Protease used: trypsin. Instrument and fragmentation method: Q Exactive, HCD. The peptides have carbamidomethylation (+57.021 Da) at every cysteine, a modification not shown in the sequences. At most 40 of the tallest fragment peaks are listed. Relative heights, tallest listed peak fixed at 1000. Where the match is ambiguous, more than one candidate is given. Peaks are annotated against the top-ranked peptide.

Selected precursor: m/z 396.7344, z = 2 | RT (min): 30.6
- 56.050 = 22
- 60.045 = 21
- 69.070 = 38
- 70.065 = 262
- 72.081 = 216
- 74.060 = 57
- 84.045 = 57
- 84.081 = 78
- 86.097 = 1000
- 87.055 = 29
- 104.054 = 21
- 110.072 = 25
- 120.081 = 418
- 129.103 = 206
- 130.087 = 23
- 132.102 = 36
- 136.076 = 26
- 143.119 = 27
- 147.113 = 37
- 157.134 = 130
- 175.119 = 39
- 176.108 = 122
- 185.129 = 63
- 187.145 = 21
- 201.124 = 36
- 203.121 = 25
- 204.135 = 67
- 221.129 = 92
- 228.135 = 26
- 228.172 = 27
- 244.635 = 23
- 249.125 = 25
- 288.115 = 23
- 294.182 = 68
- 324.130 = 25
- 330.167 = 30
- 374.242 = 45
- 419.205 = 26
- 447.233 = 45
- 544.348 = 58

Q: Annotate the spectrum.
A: 74.060 immonium T; 84.081 immonium K-NH3; 86.097 immonium L/I; 120.081 immonium F; 129.103 y1-H2O; 130.087 y1-NH3; 147.113 y1; 204.135 y2; 221.129 a2; 228.135 internal GIG; 249.125 b2; 374.242 y4; 544.348 y6

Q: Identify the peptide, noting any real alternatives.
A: FTGIGIGK
Probability correct: 95%
Could also be: none

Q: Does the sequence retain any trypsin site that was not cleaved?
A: Zero missed sites.

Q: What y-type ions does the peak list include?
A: y1, y2, y4 and y6.

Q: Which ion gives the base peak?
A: At m/z 86.097: immonium L/I, corresponding to the immonium ion of leucine or isoleucine.

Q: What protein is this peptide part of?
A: Uncharacterized GPI-anchored protein At3g06035 (At3g06035, Q84MC0, Arabidopsis thaliana), residues 139 to 146 (not unique: other genes encoding it, 2).